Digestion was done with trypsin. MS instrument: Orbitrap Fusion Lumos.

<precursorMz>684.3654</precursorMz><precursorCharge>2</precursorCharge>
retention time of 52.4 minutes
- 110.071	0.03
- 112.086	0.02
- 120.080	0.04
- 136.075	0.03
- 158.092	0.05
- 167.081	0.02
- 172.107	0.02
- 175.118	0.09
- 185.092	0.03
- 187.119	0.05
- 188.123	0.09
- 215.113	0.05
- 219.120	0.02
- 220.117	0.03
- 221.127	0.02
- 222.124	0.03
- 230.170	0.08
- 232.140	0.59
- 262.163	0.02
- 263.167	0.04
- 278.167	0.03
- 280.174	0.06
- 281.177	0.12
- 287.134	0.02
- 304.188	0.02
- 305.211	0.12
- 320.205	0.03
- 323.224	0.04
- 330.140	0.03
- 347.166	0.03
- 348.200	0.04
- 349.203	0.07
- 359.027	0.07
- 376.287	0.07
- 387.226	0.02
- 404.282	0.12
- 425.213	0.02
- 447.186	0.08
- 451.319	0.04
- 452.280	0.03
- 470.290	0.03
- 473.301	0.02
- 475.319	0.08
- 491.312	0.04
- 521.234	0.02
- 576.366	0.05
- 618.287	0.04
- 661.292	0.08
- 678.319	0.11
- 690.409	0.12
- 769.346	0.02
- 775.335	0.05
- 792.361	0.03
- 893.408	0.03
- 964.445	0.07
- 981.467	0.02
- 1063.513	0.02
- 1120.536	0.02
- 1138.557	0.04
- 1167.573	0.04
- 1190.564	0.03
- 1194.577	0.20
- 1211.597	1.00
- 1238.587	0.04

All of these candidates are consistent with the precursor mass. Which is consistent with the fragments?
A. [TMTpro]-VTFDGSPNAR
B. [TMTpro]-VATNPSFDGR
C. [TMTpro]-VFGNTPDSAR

B, that is, [TMTpro]-VATNPSFDGR. Looking at matched b and y ions, we get 3 for A, 11 for B and 3 for C.

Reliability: very strong, 99%
Fragment assignments:
| m/z | ion |
|---|---|
| 175.12 | y1 |
| 232.14 | y2 |
| 347.17 | y3 |
| 678.32 | y6 |
| 792.36 | y7 |
| 893.41 | y8 |
| 964.45 | y9 |
| 404.28 | b1 |
| 475.32 | b2 |
| 576.37 | b3 |
| 690.41 | b4 |
| 158.09 | y1-NH3 |
| 215.11 | y2-NH3 |
| 330.14 | y3-NH3 |
| 661.29 | y6-NH3 |
| 775.34 | y7-NH3 |
| 376.29 | a1 |
| 287.13 | internal ATN |
| 447.19 | internal PSFD |
| 112.09 | imm R-NH3 |
| 120.08 | imm F |
| 305.21 | whole tag |